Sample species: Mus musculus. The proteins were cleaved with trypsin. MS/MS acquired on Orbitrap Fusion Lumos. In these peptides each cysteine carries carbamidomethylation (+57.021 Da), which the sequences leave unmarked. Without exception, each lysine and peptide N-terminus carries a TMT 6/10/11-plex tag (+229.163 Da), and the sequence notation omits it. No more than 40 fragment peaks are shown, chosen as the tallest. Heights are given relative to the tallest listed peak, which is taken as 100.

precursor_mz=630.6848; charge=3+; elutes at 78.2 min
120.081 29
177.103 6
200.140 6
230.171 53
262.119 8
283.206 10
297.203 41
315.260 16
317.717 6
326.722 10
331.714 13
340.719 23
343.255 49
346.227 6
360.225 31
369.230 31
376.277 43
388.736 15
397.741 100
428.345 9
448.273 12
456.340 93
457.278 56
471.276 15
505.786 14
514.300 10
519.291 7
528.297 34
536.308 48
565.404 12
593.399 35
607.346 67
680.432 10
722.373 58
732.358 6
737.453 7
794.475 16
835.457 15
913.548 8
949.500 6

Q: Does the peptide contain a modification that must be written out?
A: No, none to report.

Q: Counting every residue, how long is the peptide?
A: 13 residues in total.

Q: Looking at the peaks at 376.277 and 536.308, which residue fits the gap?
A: The gap amounts to 160.031; the matching residue is cysteine (C) with carbamidomethylation at residue mass 160.031.

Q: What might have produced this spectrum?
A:
- IIHSGGFNLDACK (confidence 99%)

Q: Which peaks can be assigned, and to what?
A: 397.741 b6++ | 456.340 b2+ | 607.346 y3+ | 722.373 y4+ | 230.171 tag ion | 343.255 b1+ | 536.308 y2+ | 376.277 y1+ | 297.203 b3++ | 593.399 b3+ | 528.297 b8++ | 360.225 b5-H2O++ | 369.230 b5++ | 120.081 immonium F | 340.719 b4++ | 794.475 b6+ | 315.260 a1+ | 835.457 y5+ | 471.276 b7++ | 388.736 b6-H2O++ | 331.714 b4-H2O++ | 565.404 a3+ | 680.432 b4+ | 428.345 a2+ | 262.119 FN internal | 737.453 b5+ | 519.291 b8-H2O++ | 949.500 y6+

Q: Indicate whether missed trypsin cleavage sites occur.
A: It has none.